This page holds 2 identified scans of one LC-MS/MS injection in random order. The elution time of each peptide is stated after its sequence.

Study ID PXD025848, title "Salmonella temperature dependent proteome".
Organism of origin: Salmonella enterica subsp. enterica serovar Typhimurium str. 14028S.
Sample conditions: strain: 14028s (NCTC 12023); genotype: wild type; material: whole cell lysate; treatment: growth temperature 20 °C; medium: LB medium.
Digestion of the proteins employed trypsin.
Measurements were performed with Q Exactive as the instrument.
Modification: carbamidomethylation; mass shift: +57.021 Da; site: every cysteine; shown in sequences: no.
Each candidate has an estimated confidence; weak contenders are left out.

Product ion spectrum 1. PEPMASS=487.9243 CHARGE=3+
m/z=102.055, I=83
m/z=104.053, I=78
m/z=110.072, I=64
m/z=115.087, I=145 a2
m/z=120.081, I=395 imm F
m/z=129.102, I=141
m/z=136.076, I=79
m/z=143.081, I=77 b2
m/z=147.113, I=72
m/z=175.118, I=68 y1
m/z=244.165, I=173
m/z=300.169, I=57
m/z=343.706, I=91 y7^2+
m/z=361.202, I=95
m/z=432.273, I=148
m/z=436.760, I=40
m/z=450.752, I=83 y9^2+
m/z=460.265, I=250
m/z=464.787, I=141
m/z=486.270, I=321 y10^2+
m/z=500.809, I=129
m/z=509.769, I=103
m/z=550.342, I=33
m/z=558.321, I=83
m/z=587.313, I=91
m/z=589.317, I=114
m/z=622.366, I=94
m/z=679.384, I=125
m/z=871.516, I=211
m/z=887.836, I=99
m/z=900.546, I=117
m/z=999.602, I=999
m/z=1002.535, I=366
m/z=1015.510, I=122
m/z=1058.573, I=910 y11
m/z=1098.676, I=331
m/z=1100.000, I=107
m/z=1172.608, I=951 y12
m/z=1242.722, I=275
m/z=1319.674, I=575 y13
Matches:
1. AAFNSAVDAVRAGGR | near certain
Eluted at 68.4 min

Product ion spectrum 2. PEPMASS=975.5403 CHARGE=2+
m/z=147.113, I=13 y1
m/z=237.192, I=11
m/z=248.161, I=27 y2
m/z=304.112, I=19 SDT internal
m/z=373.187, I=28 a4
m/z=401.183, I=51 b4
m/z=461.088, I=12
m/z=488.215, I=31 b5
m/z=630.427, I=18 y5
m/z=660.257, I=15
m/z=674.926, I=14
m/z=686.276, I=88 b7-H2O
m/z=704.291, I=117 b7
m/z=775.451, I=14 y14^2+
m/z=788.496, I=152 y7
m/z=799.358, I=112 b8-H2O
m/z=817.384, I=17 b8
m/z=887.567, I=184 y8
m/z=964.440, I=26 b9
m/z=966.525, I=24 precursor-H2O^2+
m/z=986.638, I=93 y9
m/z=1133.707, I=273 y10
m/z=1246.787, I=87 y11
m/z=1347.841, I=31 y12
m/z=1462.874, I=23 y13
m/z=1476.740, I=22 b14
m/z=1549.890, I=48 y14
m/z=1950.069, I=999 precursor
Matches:
1. [-17.0265]-QAAFSDTIFVVGTRLLTK | near certain
Eluted at 135.6 min